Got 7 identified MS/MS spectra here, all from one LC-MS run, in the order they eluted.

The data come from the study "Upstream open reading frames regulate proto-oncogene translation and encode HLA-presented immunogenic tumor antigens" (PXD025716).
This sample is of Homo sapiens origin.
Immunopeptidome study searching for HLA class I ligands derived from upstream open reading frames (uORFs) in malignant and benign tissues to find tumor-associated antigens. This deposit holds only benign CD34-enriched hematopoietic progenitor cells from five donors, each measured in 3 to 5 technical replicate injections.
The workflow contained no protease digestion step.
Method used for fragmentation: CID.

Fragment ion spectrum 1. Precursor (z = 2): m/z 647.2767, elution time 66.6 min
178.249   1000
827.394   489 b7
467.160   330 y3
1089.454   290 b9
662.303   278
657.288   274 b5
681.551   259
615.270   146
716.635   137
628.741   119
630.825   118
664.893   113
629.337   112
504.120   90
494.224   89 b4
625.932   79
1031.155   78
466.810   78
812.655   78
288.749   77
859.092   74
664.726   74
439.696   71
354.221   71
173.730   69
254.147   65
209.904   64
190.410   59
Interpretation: KSYDYGIDM[Oxidation]W 90%
Theoretical neutral mass: 1292.5383 Da

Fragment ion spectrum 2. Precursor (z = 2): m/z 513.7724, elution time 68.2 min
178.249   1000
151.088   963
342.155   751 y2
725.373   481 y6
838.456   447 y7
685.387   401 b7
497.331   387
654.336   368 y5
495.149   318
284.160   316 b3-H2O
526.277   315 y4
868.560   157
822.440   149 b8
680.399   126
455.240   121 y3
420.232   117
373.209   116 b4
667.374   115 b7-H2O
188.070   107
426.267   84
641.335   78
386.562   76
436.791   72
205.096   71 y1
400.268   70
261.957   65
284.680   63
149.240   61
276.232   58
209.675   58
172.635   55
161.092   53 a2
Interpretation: STLAQALHW 99%
Theoretical neutral mass: 1025.5294 Da

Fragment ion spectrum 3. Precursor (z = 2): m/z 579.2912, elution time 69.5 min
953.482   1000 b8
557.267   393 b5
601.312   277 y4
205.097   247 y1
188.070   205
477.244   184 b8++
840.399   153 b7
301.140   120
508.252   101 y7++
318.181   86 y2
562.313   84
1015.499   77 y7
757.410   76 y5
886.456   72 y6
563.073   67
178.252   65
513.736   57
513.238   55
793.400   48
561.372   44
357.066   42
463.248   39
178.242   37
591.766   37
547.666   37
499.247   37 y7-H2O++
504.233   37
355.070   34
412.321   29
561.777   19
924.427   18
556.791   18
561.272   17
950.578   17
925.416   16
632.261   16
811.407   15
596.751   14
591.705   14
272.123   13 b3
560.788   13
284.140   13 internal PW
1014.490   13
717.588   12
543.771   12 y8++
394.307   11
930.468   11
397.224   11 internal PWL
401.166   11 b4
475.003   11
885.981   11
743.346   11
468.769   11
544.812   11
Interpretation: AAEERPWLW 99%
Theoretical neutral mass: 1156.5665 Da

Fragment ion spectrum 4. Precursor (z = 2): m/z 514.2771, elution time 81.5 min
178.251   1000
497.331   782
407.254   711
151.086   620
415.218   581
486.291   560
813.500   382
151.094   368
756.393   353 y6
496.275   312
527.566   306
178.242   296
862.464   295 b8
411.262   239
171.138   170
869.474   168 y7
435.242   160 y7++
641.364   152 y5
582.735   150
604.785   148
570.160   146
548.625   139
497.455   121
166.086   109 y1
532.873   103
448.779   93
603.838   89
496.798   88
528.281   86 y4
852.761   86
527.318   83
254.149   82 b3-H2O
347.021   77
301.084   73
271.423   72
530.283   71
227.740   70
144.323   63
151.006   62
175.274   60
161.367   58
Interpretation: ASLDIKSFF 90%
Theoretical neutral mass: 1026.5386 Da

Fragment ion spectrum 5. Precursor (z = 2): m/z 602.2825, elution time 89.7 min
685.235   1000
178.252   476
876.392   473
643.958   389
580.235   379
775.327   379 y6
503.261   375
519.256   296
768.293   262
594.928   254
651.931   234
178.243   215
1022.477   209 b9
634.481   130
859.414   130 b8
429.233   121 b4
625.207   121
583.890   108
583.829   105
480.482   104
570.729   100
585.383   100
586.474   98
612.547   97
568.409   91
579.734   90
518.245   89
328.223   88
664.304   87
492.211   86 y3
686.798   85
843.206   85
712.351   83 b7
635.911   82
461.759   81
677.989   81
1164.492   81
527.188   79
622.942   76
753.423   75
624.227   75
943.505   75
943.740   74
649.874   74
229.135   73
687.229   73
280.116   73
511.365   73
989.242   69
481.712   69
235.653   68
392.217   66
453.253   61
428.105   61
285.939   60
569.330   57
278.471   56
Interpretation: TLDVPDAFYY 90%
Theoretical neutral mass: 1202.5496 Da

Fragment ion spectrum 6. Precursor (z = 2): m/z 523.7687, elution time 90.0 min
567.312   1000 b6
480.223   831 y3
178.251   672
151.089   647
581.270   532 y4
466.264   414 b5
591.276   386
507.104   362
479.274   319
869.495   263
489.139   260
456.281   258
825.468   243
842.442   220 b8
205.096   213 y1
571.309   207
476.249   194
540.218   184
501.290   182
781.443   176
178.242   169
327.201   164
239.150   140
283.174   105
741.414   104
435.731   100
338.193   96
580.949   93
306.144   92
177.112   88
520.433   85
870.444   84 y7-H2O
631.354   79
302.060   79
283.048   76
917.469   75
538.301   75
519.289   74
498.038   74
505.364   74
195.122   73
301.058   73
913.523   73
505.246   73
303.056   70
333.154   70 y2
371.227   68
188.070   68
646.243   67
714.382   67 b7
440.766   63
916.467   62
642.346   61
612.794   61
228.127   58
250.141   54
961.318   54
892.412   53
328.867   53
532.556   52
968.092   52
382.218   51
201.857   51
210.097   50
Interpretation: GTPPLTFQW 99%
Theoretical neutral mass: 1045.5233 Da

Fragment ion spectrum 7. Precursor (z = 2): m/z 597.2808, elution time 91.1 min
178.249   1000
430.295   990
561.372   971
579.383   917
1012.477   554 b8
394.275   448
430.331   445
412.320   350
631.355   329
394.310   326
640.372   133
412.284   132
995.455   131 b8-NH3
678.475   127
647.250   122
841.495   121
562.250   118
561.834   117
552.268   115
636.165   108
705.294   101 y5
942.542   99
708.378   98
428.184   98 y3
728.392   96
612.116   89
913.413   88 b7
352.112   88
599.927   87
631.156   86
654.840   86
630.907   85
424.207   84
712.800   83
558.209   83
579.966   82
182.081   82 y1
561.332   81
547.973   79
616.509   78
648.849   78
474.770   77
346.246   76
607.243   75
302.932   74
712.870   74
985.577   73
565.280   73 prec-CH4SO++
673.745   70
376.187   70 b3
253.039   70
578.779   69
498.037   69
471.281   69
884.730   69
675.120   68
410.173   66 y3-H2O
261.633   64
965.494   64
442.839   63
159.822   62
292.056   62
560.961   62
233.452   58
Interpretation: FIDLNYM[Oxidation]VY 90%
Theoretical neutral mass: 1192.5474 Da